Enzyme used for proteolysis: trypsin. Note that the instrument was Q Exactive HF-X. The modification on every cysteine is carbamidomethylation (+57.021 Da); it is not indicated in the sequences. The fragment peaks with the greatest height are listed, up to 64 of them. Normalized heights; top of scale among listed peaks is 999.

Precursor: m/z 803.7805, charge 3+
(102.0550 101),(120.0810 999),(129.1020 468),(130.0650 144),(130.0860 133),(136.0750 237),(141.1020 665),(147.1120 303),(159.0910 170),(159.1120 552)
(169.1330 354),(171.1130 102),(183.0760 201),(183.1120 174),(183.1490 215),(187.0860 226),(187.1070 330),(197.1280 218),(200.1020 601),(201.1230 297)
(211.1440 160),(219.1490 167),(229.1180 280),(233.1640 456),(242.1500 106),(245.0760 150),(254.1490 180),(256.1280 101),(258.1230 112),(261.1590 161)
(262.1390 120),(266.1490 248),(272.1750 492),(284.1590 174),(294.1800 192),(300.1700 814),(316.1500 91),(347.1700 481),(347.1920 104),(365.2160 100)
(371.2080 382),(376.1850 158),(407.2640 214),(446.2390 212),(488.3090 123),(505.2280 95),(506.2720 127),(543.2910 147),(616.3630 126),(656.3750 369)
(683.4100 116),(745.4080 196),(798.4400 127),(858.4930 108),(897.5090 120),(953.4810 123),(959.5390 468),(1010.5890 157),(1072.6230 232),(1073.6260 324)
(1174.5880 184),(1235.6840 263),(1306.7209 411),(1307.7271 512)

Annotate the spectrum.
147.11 (y1); 294.18 (y2); 407.26 (y3); 683.41 (y5); 798.44 (y6); 897.51 (y7); 1010.59 (y8); 261.16 (b2); 376.19 (b3); 505.23 (b4); 129.10 (y1-H2O); 130.09 (y1-NH3); 233.16 (a2); 102.06 (E immonium); 120.08 (F immonium); 136.08 (Y immonium)

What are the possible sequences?
LFDEINPDTKLILVDYILFK
Match probability: 99%
Likely co-fragmented peptide: LWAYLTIEQLLDK (2+, m/z 803.45): 262.14 (y2); 300.17 (b2); 371.21 (b3); 488.31 (y4); 616.36 (y5); 745.41 (y6); 858.49 (y7); 959.54 (y8); 1072.62 (y9); 1235.68 (y10); 1306.72 (y11)